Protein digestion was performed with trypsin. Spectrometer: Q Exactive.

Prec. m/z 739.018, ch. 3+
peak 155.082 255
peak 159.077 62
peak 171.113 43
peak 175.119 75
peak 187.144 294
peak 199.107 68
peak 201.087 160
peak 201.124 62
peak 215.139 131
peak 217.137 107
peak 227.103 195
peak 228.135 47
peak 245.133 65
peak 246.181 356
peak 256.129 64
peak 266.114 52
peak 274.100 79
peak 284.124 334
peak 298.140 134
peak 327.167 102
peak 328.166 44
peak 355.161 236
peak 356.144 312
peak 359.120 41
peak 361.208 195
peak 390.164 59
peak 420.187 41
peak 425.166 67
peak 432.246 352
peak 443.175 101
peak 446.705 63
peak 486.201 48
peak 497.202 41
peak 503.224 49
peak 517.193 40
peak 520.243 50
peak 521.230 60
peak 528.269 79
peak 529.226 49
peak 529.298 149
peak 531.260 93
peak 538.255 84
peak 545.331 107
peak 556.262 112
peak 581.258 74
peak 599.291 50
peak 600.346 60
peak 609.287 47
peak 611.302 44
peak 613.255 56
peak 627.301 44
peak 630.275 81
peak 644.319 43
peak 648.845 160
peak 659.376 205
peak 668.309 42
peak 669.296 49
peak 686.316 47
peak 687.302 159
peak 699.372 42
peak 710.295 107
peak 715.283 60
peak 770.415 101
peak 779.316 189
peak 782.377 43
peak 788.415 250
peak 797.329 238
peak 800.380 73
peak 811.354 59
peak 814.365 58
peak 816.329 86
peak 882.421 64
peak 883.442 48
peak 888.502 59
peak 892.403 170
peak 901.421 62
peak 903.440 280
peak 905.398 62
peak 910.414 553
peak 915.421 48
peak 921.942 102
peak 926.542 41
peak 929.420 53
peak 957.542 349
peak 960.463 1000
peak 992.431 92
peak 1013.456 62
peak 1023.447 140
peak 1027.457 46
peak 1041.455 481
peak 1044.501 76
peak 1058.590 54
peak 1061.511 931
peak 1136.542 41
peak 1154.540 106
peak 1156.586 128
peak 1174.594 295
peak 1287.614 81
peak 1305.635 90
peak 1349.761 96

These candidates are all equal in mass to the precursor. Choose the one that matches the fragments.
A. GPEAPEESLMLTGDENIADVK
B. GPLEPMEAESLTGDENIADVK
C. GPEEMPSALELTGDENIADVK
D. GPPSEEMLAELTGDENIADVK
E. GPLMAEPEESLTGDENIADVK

It's A: GPEAPEESLMLTGDENIADVK. Matched b and y ions: 22 for A, 14 for B, 15 for C, 14 for D and 15 for E.

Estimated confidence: firm, 99%
Ion assignments:
- 155.082: b(2)
- 159.077: internal TG
- 187.144: internal LT-CO
- 199.107: internal PE-CO
- 201.087: internal EA
- 201.124: internal SL
- 215.139: internal LT
- 217.137: internal LM-CO
- 227.103: internal PE
- 228.135: internal NI
- 245.133: internal LM
- 246.181: y(2)
- 256.129: a(3)
- 266.114: b(3)-H2O
- 284.124: b(3)
- 298.140: internal PEA
- 327.167: a(4)
- 355.161: b(4)
- 356.144: internal PEE
- 359.120: internal DEN
- 361.208: y(3)
- 432.246: y(4)
- 443.175: internal PEES
- 531.260: y(10)++
- 545.331: y(5)
- 556.262: internal PEESL
- 581.258: b(6)
- 644.319: y(12)-H2O++
- 659.376: y(6)
- 687.302: internal PEESLM
- 710.295: b(7)
- 779.316: b(8)-H2O
- 788.415: y(7)
- 797.329: b(8)
- 882.421: y(16)++
- 892.403: b(9)-H2O
- 903.440: y(8)
- 910.414: b(9)
- 921.942: y(17)-H2O++
- 960.463: y(9)
- 1013.456: a(10)
- 1023.447: b(10)-H2O
- 1041.455: b(10)
- 1061.511: y(10)
- 1154.540: b(11)
- 1156.586: y(11)-H2O
- 1174.594: y(11)
- 1287.614: y(12)-H2O
- 1305.635: y(12)
Looks chimeric with: FSNATPFLAPDLGK/2 at m/z 739.39, with b(4) 420.187, y(5) 529.298, y(9) 957.542, y(10) 1058.590